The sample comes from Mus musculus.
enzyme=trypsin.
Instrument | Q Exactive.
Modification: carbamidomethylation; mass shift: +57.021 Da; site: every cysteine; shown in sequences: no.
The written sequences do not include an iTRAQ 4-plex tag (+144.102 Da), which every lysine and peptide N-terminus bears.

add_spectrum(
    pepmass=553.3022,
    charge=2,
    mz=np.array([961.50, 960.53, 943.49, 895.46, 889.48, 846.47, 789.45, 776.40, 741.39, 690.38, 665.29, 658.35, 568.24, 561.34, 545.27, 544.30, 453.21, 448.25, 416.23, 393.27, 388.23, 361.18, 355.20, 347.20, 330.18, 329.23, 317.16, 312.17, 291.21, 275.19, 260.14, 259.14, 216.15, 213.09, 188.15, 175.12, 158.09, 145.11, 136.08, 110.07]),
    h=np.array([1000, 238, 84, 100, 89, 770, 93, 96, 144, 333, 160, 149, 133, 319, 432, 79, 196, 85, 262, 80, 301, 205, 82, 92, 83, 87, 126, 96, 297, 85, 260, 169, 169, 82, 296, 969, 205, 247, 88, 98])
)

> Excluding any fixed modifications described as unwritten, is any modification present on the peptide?
Yes. Mods: deamidation on N1.

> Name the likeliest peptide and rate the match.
{"N[Deamidated]GVELTATR": "firm, 99%"}

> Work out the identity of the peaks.
175.12 y1, 347.20 y3, 448.25 y4, 561.34 y5, 690.38 y6, 789.45 y7, 846.47 y8, 260.14 b1, 317.16 b2, 416.23 b3, 545.27 b4, 658.35 b5, 158.09 y1-NH3, 259.14 y2-NH3, 330.18 y3-NH3, 741.39 b6-H2O, 388.23 a3, 544.30 p-H2O++, 145.11 whole tag

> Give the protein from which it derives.
Neuroplastin (Nptn, P97300), residues 186 to 194.

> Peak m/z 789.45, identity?
m/z 789.45 is labelled y7, which refers to the last 7 residues (VELTATR), charge 1+.